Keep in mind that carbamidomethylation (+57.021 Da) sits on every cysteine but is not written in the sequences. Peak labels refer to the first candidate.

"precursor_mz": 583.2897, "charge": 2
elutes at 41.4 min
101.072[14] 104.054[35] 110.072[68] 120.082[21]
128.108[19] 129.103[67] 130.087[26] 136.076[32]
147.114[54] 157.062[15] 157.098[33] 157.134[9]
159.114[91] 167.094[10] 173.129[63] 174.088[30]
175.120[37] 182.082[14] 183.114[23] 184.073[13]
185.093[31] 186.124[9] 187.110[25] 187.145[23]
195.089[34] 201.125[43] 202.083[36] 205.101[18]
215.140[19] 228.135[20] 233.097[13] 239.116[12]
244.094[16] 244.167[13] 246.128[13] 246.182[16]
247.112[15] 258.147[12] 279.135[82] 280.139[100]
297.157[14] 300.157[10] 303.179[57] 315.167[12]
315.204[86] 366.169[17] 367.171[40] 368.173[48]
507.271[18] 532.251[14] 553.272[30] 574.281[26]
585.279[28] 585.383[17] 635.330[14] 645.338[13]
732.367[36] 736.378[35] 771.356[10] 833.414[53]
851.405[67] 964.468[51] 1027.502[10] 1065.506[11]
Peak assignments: y1 (175.12) | y4 (507.27) | y5 (635.33) | y6 (736.38) | y7 (851.41) | b2 (202.08) | b3 (315.17) | b2-18 (184.07) | b3-18 (297.16) | a2 (174.09) | precursor-18^2 (574.28) | Q immonium (101.07) | F immonium (120.08)
Candidates:
1) NSIDTQANFR, 0.90
Mods: none
Theoretical neutral mass: 1164.5523 Da
Error: +10.7 ppm
Intensity explained: 17%
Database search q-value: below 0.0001
From protein: Cation-transporting ATPase (CAALFM_C202490CA, A0A1D8PGL4)
Residues: 101-110
Species: Candida albicans
Observed mass: 1164.565 Da
Stretches of unproven order: N1-S2, A7-F9

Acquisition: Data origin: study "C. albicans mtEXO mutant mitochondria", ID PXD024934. Species sampled: Candida albicans. Conditions of this sample: material: isolated mitochondria; extract: FASP trypsin digest. Enzyme used for proteolysis: trypsin. Mass spectrometer: LTQ Orbitrap Elite. Fragmentation method: HCD.